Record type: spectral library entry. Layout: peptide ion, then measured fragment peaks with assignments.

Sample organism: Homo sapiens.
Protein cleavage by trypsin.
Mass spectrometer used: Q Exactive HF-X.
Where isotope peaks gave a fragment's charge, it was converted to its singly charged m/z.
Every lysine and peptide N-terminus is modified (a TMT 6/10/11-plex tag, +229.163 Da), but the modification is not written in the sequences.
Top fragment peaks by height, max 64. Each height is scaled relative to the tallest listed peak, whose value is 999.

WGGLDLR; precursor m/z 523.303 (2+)
- 110.071: 34
- 112.087: 31 [imm(R-NH3)]
- 115.087: 26
- 116.071: 33
- 120.081: 26
- 136.076: 10
- 156.114: 71
- 157.109: 16 [y1-H2O]
- 158.093: 97 [y1-NH3]
- 159.092: 26 [imm(W)]
- 173.150: 32
- 175.119: 372 [y1]
- 175.157: 11
- 176.160: 16
- 186.153: 29
- 188.160: 33
- 201.124: 31 [int. LD-CO]
- 228.135: 11 [int. GGL]
- 228.171: 13
- 229.119: 15 [int. LD]
- 229.155: 19
- 230.171: 397 [intact tag]
- 253.166: 26
- 270.109: 13
- 270.193: 15 [y2-H2O]
- 271.177: 119 [y2-NH3]
- 286.141: 10 [int. GLD]
- 288.204: 999 [y2]
- 301.130: 13
- 343.162: 32 [int. GGLD]
- 376.277: 27
- 386.204: 17 [y3-NH3]
- 388.255: 52 [a1]
- 416.250: 83 [b1]
- 459.314: 15
- 473.272: 31 [b2]
- 502.298: 14 [a3]
- 530.294: 118 [b3]
- 615.383: 53 [a4]
- 630.358: 38 [y6]
- 643.378: 73 [b4]
- 660.405: 15
- 686.420: 38
- 758.406: 317 [b5]
- 816.439: 20
- 871.448: 13
- 873.458: 19
- 887.476: 14
- 888.475: 75
- 890.485: 39
- 891.484: 54
- 1045.602: 62 [precursor]
Posterior probability: 0.95

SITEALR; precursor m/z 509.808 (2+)
- 101.071: 43
- 102.055: 64 [imm(E)]
- 110.071: 226
- 112.087: 59 [imm(R-NH3)]
- 115.087: 55
- 116.071: 42
- 120.081: 89
- 136.076: 470
- 153.111: 35
- 154.108: 35
- 155.126: 47
- 158.093: 123 [y1-NH3]
- 173.150: 67
- 175.119: 422 [y1]
- 176.160: 52
- 186.153: 69
- 187.108: 82
- 188.160: 70
- 193.098: 102
- 214.573: 44
- 221.093: 36
- 228.155: 54
- 230.171: 999 [intact tag]
- 248.181: 116
- 271.177: 40 [y2-NH3]
- 273.213: 51
- 301.208: 162
- 317.204: 66 [b1]
- 328.256: 42
- 343.255: 56
- 359.240: 63 [y3]
- 367.230: 62
- 376.277: 127
- 386.261: 35
- 412.277: 53 [b2-H2O]
- 414.292: 234
- 423.247: 60
- 430.287: 49 [b2]
- 455.319: 52
- 456.336: 58
- 466.298: 53
- 473.330: 247
- 483.314: 77
- 485.330: 294
- 526.358: 64
- 554.352: 59
- 556.367: 221
- 565.368: 37
- 660.378: 151 [b4]
- 684.427: 46
- 731.415: 109 [b5]
- 861.480: 74
- 863.488: 89
- 864.543: 41
- 933.597: 79
- 962.593: 48
- 974.525: 44
- 1018.610: 343 [precursor]
- 1073.594: 141
- 1189.624: 115
- 1405.847: 48
- 1408.704: 55
- 1721.053: 52
- 1724.072: 54
Posterior probability: 0.90

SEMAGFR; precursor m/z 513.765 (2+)
- 100.112: 38
- 102.055: 42 [imm(E)]
- 110.072: 348
- 112.087: 119 [imm(R-NH3)]
- 115.087: 96
- 116.071: 99
- 120.081: 381 [imm(F)]
- 136.076: 214
- 141.102: 45
- 156.124: 31
- 158.093: 216 [y1-NH3]
- 173.150: 61
- 175.119: 547 [y1]
- 176.160: 51
- 177.103: 90
- 186.153: 71
- 188.160: 86
- 190.098: 55
- 205.098: 39
- 214.545: 41
- 230.171: 999 [intact tag]
- 248.181: 62
- 271.177: 32
- 273.213: 45
- 288.204: 279
- 305.161: 61 [y2-NH3]
- 313.244: 39
- 317.203: 57 [b1]
- 330.271: 35
- 344.214: 32
- 345.198: 101
- 362.183: 58 [y3-NH3]
- 376.277: 150
- 386.261: 89
- 409.209: 34
- 418.251: 48 [a2]
- 433.220: 35 [y4-NH3]
- 446.246: 185 [b2]
- 450.246: 38 [y4]
- 473.330: 93
- 482.256: 43
- 537.288: 34
- 549.292: 39 [a3]
- 577.287: 180 [b3]
- 581.288: 103 [y5]
- 594.309: 47
- 595.314: 81
- 620.330: 41 [a4]
- 648.323: 101 [b4]
- 705.346: 224 [b5]
- 797.363: 42
- 824.419: 53
- 830.587: 49
- 851.373: 34
- 854.383: 41
- 858.584: 151
- 868.400: 38
- 869.397: 206
- 871.410: 97
- 872.407: 139
- 998.679: 104
- 1026.525: 417 [precursor]
- 1026.612: 68
- 1029.682: 52
Posterior probability: 0.98

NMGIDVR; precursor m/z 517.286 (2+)
- 110.071: 152
- 112.087: 61 [imm(R-NH3)]
- 115.087: 47
- 116.071: 61
- 120.081: 20
- 136.076: 124
- 142.098: 63
- 157.109: 22 [y1-H2O]
- 158.093: 150 [y1-NH3]
- 173.150: 51
- 175.119: 576 [y1]
- 175.157: 23
- 176.160: 26
- 186.153: 39
- 187.108: 33
- 188.160: 50
- 229.130: 40
- 230.171: 598 [intact tag]
- 235.153: 73
- 247.198: 22
- 248.181: 55
- 257.162: 87 [y2-NH3]
- 273.213: 72
- 274.188: 999 [y2]
- 301.208: 157
- 315.260: 32
- 316.219: 116 [a1]
- 343.255: 54
- 344.214: 207 [b1]
- 376.277: 64
- 386.259: 24
- 386.297: 42
- 414.292: 180
- 429.303: 41
- 447.260: 35 [a2]
- 457.298: 48
- 475.255: 57 [b2]
- 485.330: 120
- 513.316: 31
- 532.276: 157 [b3]
- 540.336: 70
- 548.324: 23
- 604.334: 52
- 611.374: 137
- 617.365: 40 [a4]
- 645.361: 59 [b4]
- 675.371: 26
- 688.402: 24
- 724.458: 45
- 743.361: 21 [b5-NH3]
- 760.388: 261 [b5]
- 811.481: 26
- 812.480: 110
- 814.488: 122
- 842.506: 80
- 876.445: 33
- 878.446: 45
- 899.528: 84
- 952.580: 24
- 969.607: 588
- 1018.581: 25
- 1033.566: 25 [precursor]
- 1033.615: 45
- 1033.744: 22
Posterior probability: 0.95